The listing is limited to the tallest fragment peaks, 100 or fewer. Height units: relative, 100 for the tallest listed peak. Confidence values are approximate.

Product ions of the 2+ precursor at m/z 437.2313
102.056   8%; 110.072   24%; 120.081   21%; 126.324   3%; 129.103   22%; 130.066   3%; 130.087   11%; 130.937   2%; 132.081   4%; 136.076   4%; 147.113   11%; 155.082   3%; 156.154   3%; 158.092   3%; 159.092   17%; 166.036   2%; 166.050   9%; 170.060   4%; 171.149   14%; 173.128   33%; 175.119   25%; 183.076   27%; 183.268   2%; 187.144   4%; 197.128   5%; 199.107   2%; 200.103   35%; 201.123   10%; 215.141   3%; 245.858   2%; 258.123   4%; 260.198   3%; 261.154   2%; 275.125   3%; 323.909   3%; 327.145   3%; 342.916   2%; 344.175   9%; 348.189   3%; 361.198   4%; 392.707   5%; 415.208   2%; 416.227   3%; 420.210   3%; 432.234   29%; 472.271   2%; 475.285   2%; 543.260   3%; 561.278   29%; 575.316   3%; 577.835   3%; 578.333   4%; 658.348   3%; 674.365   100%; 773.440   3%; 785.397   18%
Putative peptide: AQLEAWR, probability 0.99
Formula: C39H60N12O11; Theoretical neutral mass: 872.4505 Da; Intensity explained: 56%; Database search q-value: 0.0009; Stretches of unproven order: A1-Q2
Fragment annotation:
674.365: y5
200.103: b2
432.234: y3
561.278: y4
183.076: b2-NH3
175.119: y1
785.397: y6-NH3
159.092: imm(W)
344.175: y2-NH3
102.056: imm(E)
392.707: y6-H2O^2
258.123: internal AW
361.198: y2
158.092: y1-NH3
415.208: y3-NH3

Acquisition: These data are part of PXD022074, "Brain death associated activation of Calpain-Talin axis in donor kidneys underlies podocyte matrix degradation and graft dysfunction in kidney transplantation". The origin of the sample is Homo sapiens. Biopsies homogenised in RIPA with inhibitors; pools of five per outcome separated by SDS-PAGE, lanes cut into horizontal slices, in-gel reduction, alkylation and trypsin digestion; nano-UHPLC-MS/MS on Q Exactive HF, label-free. The sample: run type: fraction series; material: kidney cortex biopsy, pooled; fraction: gel slice 11. Peptides were produced with trypsin as the protease. MS instrument: Q Exactive HF.